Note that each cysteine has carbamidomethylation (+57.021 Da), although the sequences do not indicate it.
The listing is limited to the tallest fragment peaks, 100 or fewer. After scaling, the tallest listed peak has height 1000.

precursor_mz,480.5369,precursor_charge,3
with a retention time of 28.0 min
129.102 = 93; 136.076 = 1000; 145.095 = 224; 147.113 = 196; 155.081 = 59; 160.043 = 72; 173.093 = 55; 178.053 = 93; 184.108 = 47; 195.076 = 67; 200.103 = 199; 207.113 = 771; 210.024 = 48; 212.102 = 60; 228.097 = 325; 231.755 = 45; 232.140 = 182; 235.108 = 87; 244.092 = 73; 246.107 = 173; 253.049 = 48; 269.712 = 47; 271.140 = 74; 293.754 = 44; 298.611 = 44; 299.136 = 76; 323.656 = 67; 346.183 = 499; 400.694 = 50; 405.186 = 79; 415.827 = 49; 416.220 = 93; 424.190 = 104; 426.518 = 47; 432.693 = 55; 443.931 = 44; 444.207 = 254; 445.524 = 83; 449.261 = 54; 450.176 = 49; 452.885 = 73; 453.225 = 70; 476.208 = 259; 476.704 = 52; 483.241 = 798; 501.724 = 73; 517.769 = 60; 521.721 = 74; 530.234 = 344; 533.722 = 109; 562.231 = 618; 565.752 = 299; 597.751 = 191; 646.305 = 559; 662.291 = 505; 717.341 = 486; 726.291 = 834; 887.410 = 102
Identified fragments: 136.076 [Imm-Y], 145.095 [int. TA-CO], 155.081 [int. TA-H2O], 173.093 [int. TA], 207.113 [int. AY-CO], 228.097 [b3-H2O], 232.140 [y2], 235.108 [int. AY], 244.092 [int. AGD], 246.107 [b3], 299.136 [b4-H2O], 323.656 [y5++], 346.183 [y3], 400.694 [y7-CH4SO++], 432.693 [y7++], 444.207 [y8-CH4SO++], 476.208 [y8++], 483.241 [y4], 501.724 [y9-CH4SO++], 530.234 [y10-CH4SO++], 533.722 [y9++], 562.231 [y10++], 565.752 [y11-CH4SO++], 597.751 [y11++], 646.305 [y5], 717.341 [y6], 887.410 [y8-CH4SO]
Best hit: SGTAGDSM[+15.9949]AYHNGR [very strong, 99%]
Mods: oxidation on M8
Chemical formula: C56H86N20O23S
Theoretical neutral mass: 1438.5895 Da
Matched intensity: 69%
Taxon: Homo sapiens
Specificity: one end was not made by the enzyme

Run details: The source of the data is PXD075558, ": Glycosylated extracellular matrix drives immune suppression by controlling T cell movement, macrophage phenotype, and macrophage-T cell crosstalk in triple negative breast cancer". Organism: Homo sapiens. Proteins were proteolysed with trypsin. Analysis was carried out on Q Exactive.